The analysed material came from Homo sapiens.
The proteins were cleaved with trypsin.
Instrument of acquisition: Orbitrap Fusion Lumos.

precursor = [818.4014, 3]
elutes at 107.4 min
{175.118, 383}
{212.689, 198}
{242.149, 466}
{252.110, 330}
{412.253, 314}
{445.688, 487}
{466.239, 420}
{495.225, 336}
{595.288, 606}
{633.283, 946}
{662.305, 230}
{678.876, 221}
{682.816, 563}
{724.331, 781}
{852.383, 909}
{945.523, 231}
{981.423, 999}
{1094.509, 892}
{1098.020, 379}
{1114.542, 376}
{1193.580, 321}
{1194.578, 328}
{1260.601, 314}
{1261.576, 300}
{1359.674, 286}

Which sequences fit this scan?
LQQLFNHTMFVLEQEEYQR (99%)

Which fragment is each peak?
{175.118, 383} y(1)
{212.689, 198} unknown
{242.149, 466} b(2)
{252.110, 330} int(NH)
{412.253, 314} unknown
{445.688, 487} unknown
{466.239, 420} y(3)
{495.225, 336} unknown
{595.288, 606} y(4)
{633.283, 946} unknown
{662.305, 230} y(10)-NH3++
{678.876, 221} unknown
{682.816, 563} unknown
{724.331, 781} y(5)
{852.383, 909} y(6)
{945.523, 231} unknown
{981.423, 999} y(7)
{1094.509, 892} y(8)
{1098.020, 379} y(17)-NH3++
{1114.542, 376} unknown
{1193.580, 321} y(9)
{1194.578, 328} y(9) isotope
{1260.601, 314} b(10)
{1261.576, 300} unknown
{1359.674, 286} b(11)

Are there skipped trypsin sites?
Count: 0.

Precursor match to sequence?
The calculated value is m/z 818.4021, and the resulting error is -0.9 ppm.